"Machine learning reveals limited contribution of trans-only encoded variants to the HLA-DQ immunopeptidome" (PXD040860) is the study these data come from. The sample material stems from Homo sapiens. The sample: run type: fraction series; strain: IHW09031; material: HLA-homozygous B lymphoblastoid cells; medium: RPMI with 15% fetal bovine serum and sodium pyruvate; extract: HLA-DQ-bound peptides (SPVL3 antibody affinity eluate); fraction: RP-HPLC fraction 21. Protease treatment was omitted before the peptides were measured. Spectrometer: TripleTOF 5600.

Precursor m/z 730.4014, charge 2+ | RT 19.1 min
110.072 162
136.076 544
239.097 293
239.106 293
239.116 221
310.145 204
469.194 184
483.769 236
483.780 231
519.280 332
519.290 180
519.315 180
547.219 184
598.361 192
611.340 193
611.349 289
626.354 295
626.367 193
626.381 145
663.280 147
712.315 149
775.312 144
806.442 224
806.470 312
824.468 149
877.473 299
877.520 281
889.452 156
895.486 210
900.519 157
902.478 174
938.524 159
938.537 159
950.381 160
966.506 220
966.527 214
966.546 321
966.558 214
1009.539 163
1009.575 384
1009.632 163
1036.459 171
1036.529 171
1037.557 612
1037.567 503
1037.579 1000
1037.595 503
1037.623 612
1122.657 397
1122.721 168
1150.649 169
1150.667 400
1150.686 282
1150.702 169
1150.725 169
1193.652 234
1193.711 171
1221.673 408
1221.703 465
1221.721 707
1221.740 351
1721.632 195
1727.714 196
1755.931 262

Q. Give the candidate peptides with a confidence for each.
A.
- RIINEPTAAAIAYG	0.99

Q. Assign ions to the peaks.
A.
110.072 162 unassigned
136.076 544 imm. Y
239.097 293 unassigned
239.106 293 y2
239.116 221 unassigned
310.145 204 y3
469.194 184 unassigned
483.769 236 b9^2
483.780 231 unassigned
519.280 332 unassigned
519.290 180 b10^2
519.315 180 unassigned
547.219 184 unassigned
598.361 192 unassigned
611.340 193 unassigned
611.349 289 b12^2
626.354 295 unassigned
626.367 193 b5
626.381 145 unassigned
663.280 147 unassigned
712.315 149 unassigned
775.312 144 unassigned
806.442 224 b7-18
806.470 312 unassigned
824.468 149 b7
877.473 299 b8-18
877.520 281 unassigned
889.452 156 unassigned
895.486 210 b8
900.519 157 unassigned
902.478 174 unassigned
938.524 159 unassigned
938.537 159 a9
950.381 160 unassigned
966.506 220 unassigned
966.527 214 unassigned
966.546 321 b9
966.558 214 unassigned
1009.539 163 unassigned
1009.575 384 a10
1009.632 163 unassigned
1036.459 171 unassigned
1036.529 171 unassigned
1037.557 612 unassigned
1037.567 503 unassigned
1037.579 1000 b10
1037.595 503 unassigned
1037.623 612 unassigned
1122.657 397 a11
1122.721 168 unassigned
1150.649 169 b11
1150.667 400 unassigned
1150.686 282 unassigned
1150.702 169 unassigned
1150.725 169 unassigned
1193.652 234 unassigned
1193.711 171 a12
1221.673 408 unassigned
1221.703 465 b12
1221.721 707 unassigned
1221.740 351 unassigned
1721.632 195 unassigned
1727.714 196 unassigned
1755.931 262 unassigned